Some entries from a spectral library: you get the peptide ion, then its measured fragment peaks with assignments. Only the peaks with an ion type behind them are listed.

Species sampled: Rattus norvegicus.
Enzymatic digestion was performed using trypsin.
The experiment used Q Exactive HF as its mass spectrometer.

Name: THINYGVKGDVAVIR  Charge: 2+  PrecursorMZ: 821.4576
(175.12,22) "y1"
(211.12,5) "a2"
(221.10,3) "b2-18"
(228.13,4) "int(IN)"
(239.11,100) "b2"
(251.15,6) "int(HI)"
(288.20,3) "y2"
(334.19,5) "b3-18"
(352.20,51) "b3"
(387.27,4) "y3"
(466.24,18) "b4"
(557.38,32) "y5"
(588.84,6) "y11^2+"
(601.31,5) "a5"
(629.31,11) "b5"
(645.86,13) "y12^2+"
(672.40,3) "y6"
(686.32,6) "b6"
(693.89,2) "y13-17^2+"
(702.40,41) "y13^2+"
(729.42,25) "y7"
(762.42,3) "y14-17^2+"
(770.93,14) "y14^2+"
(785.39,7) "b7"
(812.45,9) "precursor-18^2+"
(812.95,13) "precursor-17^2+"
(857.52,29) "y8"
(956.59,7) "y9"
(1013.61,47) "y10"
(1085.53,4) "b10"
(1176.67,28) "y11"
(1255.65,3) "b12"
(1290.72,56) "y12"
(1386.78,5) "y13-17"
(1403.81,26) "y13"
How sure: firm, 99%

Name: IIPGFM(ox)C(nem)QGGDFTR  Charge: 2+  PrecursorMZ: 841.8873
(120.08,34) "imm. F"
(175.12,27) "y1"
(199.18,42) "a2"
(227.17,8) "b2"
(302.15,15) "int(PGF)"
(423.23,24) "y3"
(449.18,12) "int(PGFM(ox))"
(595.28,10) "y5"
(652.30,27) "y6"
(696.80,49) "y12-64^2+"
(728.80,100) "y12^2+"
(780.36,13) "y7"
(1008.41,31) "y8"
(1091.45,13) "y9-64"
(1155.46,11) "y9"
(1295.54,12) "y11-64"
(1359.53,12) "y11"
(1392.60,24) "y12-64"
(1456.60,16) "y12"
How sure: firm, 99%

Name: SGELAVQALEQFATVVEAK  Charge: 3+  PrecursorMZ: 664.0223
(145.06,40) "b2"
(147.11,18) "y1"
(157.13,11) "int(LA-28)"
(185.13,18) "int(LA)"
(187.07,11) "int(GE)"
(200.10,14) "int(QA)"
(201.12,13) "y2-17"
(215.14,9) "int(EL-28)"
(218.15,46) "y2"
(228.13,17) "int(VQ)"
(229.12,9) "int(VE)"
(240.10,19) "int(EQ-18)"
(243.13,27) "int(EL)"
(258.11,15) "int(EQ)"
(274.10,82) "b3"
(296.16,9) "int(ELA-18)"
(299.17,40) "int(AVQ)"
(300.16,21) "int(GEL)"
(313.19,13) "int(QAL)"
(314.17,11) "int(ELA)"
(329.18,31) "y3-18"
(347.19,29) "y3"
(370.21,14) "int(AVQA)"
(387.19,26) "b4"
(430.23,16) "a5"
(440.21,21) "b5-18"
(442.23,19) "int(QALE)"
(446.26,65) "y4"
(458.22,55) "b5"
(487.77,13) "y9-18^2+"
(539.28,9) "b6-18"
(545.33,33) "y5"
(557.29,31) "b6"
(646.38,75) "y6"
(685.35,20) "b7"
(708.38,11) "y13-18^2+"
(717.41,100) "y7"
(738.38,9) "b8-18"
(756.39,45) "b8"
(864.48,71) "y8"
(869.47,14) "b9"
(975.51,28) "y9-17"
(992.53,33) "y9"
(998.51,10) "b10"
(1121.59,34) "y10"
(1234.66,12) "y11"
(1305.71,12) "y12"
How sure: firm, 99%